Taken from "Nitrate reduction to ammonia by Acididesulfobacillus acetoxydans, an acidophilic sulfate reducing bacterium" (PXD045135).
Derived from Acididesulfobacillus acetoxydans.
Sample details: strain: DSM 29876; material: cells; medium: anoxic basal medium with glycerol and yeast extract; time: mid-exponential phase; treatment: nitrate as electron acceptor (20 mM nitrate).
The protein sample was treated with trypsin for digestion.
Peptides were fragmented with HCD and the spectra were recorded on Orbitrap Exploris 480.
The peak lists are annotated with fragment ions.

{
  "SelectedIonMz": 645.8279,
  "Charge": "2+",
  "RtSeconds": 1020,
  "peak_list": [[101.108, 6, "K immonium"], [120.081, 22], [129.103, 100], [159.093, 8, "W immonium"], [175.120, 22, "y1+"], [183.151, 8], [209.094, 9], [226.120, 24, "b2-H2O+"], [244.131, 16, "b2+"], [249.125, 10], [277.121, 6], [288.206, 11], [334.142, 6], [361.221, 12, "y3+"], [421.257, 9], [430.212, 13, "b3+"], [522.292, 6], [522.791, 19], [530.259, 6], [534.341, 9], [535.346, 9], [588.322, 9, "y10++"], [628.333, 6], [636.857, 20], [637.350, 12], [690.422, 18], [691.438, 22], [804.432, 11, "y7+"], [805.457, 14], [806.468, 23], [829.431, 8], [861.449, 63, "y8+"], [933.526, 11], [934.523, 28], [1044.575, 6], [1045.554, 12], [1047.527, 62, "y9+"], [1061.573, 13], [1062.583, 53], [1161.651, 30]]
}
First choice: DKWGNTLDVSR
Confidence in the match: 0.99
Calculated monoisotopic mass: 1289.6364 Da
Precursor mass error: +3.7 ppm
Share of listed intensity explained: 33%
Species: Acididesulfobacillus acetoxydans
Precursor neutral mass: 1289.641 Da
Residues the ladder does not order: N5-D8, V9-S10
Another precursor seems to contribute: KVQQDGVIFVR, charge 2, m/z 644.88; its peaks: 421.257 y3+ | 534.341 y4+ | 805.457 y7+ | 933.526 y8+